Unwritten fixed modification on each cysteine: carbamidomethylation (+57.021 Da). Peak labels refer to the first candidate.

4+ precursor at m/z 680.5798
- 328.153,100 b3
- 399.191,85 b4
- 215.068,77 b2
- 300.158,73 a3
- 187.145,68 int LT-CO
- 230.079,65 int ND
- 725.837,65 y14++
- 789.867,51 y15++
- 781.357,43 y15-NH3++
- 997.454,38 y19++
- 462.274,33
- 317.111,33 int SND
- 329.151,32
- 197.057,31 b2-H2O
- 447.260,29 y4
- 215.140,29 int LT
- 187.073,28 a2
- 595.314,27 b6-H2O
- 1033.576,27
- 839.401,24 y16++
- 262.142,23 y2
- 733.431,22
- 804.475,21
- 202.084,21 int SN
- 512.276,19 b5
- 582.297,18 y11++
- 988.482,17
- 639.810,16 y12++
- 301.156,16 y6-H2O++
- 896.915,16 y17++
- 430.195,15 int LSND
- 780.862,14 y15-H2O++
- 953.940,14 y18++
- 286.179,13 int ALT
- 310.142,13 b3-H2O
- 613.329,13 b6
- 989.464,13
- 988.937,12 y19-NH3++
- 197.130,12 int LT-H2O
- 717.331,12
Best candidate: [+42.0106]-DGLALTLSNDVQGDDGRPAYGDGKDK
Confidence in the match: 85%
Molecular formula: C113H179N33O45
Precursor error: +6.2 ppm
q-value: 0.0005

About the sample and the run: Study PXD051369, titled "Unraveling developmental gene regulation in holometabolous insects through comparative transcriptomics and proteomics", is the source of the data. Material from Bombyx mori was analysed. The sample: material: whole animal; time: egg, freshly laid (white); stage: egg. Protein digestion was performed with trypsin. Tandem mass spectra were obtained on Orbitrap Exploris 480 by means of HCD fragmentation.